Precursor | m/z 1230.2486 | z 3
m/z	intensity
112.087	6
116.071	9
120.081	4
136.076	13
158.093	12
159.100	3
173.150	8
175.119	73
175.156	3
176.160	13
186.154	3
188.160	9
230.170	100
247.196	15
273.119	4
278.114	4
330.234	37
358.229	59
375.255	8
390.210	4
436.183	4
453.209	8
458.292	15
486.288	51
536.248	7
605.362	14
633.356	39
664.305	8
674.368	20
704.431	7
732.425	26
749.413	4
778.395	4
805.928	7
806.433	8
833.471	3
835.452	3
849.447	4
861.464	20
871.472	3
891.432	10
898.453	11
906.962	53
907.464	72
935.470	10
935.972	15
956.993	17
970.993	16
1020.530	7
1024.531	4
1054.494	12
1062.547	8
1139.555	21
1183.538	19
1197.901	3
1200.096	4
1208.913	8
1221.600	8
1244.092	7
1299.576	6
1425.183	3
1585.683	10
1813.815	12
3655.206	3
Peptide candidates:
- (tmt)-QQFVEYDK(tmt)NSDGAVTWDEYNIQM(ox)YDR (99%)
PTMs: a TMT 6/10/11-plex tag on the N-terminus, a TMT 6/10/11-plex tag on K8 and oxidation on M23
Elemental formula: C157[13C]8H240N38[15N]2O54S
Calculated monoisotopic mass: 3687.7193 Da
Share of listed intensity explained: 84%
Bond coverage: 16 of 25
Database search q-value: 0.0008
Organism: Mus musculus
What each peak is:
112.087	6	R-NH3 immonium
116.071	9	unassigned
120.081	4	F immonium
136.076	13	Y immonium
158.093	12	y1-NH3
159.100	3	unassigned
173.150	8	unassigned
175.119	73	y1
175.156	3	unassigned
176.160	13	unassigned
186.154	3	unassigned
188.160	9	unassigned
230.170	100	whole tag
247.196	15	unassigned
273.119	4	y2-NH3
278.114	4	internal YN
330.234	37	a1
358.229	59	b1
375.255	8	unassigned
390.210	4	unassigned
436.183	4	y3-NH3
453.209	8	y3
458.292	15	a2
486.288	51	b2
536.248	7	y4-CH4SO
605.362	14	a3
633.356	39	b3
664.305	8	y5-CH4SO
674.368	20	internal DK(tmt)NS
704.431	7	a4
732.425	26	b4
749.413	4	unassigned
778.395	4	unassigned
805.928	7	b9^2
806.433	8	b9^2+i
833.471	3	a5
835.452	3	unassigned
849.447	4	b10^2
861.464	20	b5
871.472	3	unassigned
891.432	10	y7-CH4SO
898.453	11	b11-NH3^2
906.962	53	b11^2
907.464	72	b11^2+i
935.470	10	b12^2
935.972	15	b12^2+i
956.993	17	unassigned
970.993	16	b13^2
1020.530	7	b14^2
1024.531	4	b6
1054.494	12	y8-CH4SO
1062.547	8	unassigned
1139.555	21	b7
1183.538	19	y9-CH4SO
1197.901	3	unassigned
1200.096	4	unassigned
1208.913	8	precursor-CH4SO^3
1221.600	8	b17^2
1244.092	7	unassigned
1299.576	6	unassigned
1425.183	3	unassigned
1585.683	10	y12-CH4SO
1813.815	12	unassigned
3655.206	3	unassigned

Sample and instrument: Source species: Mus musculus. Experimental condition: strain: C57BL/6 background; material: tibialis anterior muscle; health: mixed: healthy and Duchenne muscular dystrophy models; time: 80 weeks of age; multiplexed genotypes: wild type, mdx, mdx52 (3 mice each); fraction: IEF fraction 15. Peptides were generated by digestion with trypsin. Which instrument and fragmentation? Q Exactive and HCD.